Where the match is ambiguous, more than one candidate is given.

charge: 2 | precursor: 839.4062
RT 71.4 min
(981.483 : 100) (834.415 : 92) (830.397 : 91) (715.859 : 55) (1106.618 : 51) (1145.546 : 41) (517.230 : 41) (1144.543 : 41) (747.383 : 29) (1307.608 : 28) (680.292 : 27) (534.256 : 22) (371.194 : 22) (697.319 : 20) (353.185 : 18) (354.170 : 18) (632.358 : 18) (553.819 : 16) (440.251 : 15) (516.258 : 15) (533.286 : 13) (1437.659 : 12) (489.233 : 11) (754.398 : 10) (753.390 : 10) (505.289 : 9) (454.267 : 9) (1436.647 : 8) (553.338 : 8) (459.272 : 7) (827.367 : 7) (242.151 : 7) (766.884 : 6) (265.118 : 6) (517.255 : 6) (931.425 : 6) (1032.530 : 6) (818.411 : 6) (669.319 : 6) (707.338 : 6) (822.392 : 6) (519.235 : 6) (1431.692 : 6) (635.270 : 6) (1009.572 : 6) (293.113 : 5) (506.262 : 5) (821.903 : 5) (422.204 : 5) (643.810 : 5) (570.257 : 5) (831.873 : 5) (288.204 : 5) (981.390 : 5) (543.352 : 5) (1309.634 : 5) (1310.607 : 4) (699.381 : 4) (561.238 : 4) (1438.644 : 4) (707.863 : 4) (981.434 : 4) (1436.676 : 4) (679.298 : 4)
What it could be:
* QIEYYFSDVNMLR (confidence 99%)
Elemental formula: C76H112N18O23S; Calculated monoisotopic mass: 1676.7868 Da; Mass error: +6.6 ppm; Matched intensity: 68%; Bond coverage: 9 of 12; Order taken from the database: Q1-I2, N10-M11, L12-R13
Explained peaks:
y2: 288.20
y4: 533.29
y5: 632.36
y6: 747.38
y7: 834.42
y8: 981.48
y9: 1144.54
y10: 1307.61
y11: 1436.65
b2: 242.15
b3: 371.19
b4: 534.26
b5: 697.32
b7: 931.43
y4-NH3: 516.26
b3-H2O: 353.19
b3-NH3: 354.17
b4-NH3: 517.23
b5-NH3: 680.29
b6-NH3: 827.37
a4: 506.26
parent-H2O(2+): 830.40
EY-CO internal: 265.12
EY internal: 293.11
YYFS internal: 561.24
y9 M+1: 1145.55
y11 M+1: 1437.66

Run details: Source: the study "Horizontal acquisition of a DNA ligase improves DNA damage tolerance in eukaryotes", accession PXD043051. Species sampled: Adineta vaga. Experimental condition: material: whole animal soluble protein extract. Digested with trypsin. The experiment used timsTOF Pro as its mass spectrometer.